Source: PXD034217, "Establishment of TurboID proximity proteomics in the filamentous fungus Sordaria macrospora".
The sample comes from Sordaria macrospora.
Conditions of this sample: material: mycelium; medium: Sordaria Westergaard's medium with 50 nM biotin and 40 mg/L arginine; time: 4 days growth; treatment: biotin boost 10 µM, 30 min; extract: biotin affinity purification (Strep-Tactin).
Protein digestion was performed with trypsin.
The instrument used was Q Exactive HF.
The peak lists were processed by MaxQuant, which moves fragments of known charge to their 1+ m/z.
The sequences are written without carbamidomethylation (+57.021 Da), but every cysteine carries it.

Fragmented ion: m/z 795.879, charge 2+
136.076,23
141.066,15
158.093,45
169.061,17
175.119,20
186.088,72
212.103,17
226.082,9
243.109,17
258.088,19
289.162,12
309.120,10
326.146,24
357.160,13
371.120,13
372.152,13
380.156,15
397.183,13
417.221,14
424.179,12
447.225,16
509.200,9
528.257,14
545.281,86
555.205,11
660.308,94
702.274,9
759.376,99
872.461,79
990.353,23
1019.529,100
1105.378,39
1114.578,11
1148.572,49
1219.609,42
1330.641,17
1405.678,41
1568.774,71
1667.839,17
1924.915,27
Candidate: NAGT[Formyl]AEFLVDQQNR (high)
Modifications: formylation on T4
Monoisotopic mass: 1589.7434 Da
Matched intensity: 69%
Bond coverage: 12 of 13
Observed mass: 1589.743 Da
Order not fixed by the main ion series: N1-A2
Assignments:
175.119 y1
289.162 y2
417.221 y3
545.281 y4
660.308 y5
759.376 y6
872.461 y7
1019.529 y8
1148.572 y9
1219.609 y10
1405.678 y12
186.088 b2
243.109 b3
372.152 b4
528.257 y4-NH3
1330.641 y11-H2O
169.061 b2-NH3
226.082 b3-NH3
555.205 b6-NH3
702.274 b7-NH3
158.093 a2